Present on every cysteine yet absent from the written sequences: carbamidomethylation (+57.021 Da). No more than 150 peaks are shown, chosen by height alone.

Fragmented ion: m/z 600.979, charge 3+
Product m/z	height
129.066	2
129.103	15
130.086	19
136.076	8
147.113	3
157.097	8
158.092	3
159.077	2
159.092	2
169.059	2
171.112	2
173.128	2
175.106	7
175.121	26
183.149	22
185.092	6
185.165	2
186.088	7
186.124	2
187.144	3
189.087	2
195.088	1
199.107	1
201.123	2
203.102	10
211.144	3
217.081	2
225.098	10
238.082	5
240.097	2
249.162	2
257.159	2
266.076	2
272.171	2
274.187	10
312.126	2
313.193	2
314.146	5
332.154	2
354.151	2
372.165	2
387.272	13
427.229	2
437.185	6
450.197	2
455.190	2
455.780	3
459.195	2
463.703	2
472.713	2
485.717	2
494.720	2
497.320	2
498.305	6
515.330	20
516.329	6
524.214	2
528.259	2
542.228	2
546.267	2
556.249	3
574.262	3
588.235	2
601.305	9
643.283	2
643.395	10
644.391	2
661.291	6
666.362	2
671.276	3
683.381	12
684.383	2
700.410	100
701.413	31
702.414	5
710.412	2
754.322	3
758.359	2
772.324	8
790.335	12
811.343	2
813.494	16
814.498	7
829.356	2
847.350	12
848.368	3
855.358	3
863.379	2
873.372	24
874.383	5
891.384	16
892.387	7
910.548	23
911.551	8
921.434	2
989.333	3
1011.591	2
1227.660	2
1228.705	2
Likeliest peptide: TTFAH(+15.99)SETPIGQQLVR (0.75); anything else (0.25)
Measured neutral mass: 1799.915 Da
Peaks accounted for: 175.121 is y(1), 274.187 is y(2), 387.272 is y(3), 515.330 is y(4), 643.395 is y(5), 700.410 is y(6), 813.494 is y(7), 910.548 is y(8), 455.780 is y(8)²⁺, 1011.591 is y(9), 1227.660 is y(11), 203.102 is b(2), 574.262 is b(5), 661.291 is b(6), 790.335 is b(7), 891.384 is b(8), 494.720 is b(9)²⁺, 158.092 is y(1)-NH3, 257.159 is y(2)-NH3, 497.320 is y(4)-H2O, 498.305 is y(4)-NH3, 683.381 is y(6)-NH3, 185.092 is b(2)-H2O, 556.249 is b(5)-H2O, 643.283 is b(6)-H2O, 772.324 is b(7)-H2O, 873.372 is b(8)-H2O, 437.185 is b(8)-H2O²⁺, 485.717 is b(9)-H2O²⁺, 175.106 is a(2), 546.267 is a(5), 171.112 is int IG, 183.149 is int PI-CO, 186.088 is int GQ, 189.087 is int SE-CO, 199.107 is int TP, 211.144 is int PI, 217.081 is int SE, 225.098 is int AH(+15.99), 314.146 is int GQQ, 372.165 is int FAH(+15.99), 427.229 is int IGQQ, 459.195 is int FAH(+15.99)S, 516.329 is y(4)+i, 684.383 is y(6)-NH3+i, 701.413 is y(6)+i, 702.414 is y(6)+2i, 814.498 is y(7)+i, 874.383 is b(8)-H2O+i, 892.387 is b(8)+i, 911.551 is y(8)+i

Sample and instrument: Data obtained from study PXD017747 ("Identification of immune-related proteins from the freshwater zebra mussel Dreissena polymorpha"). This one is from Dreissena polymorpha. The peptides come from proteins digested with trypsin. The data come from Q Exactive HF.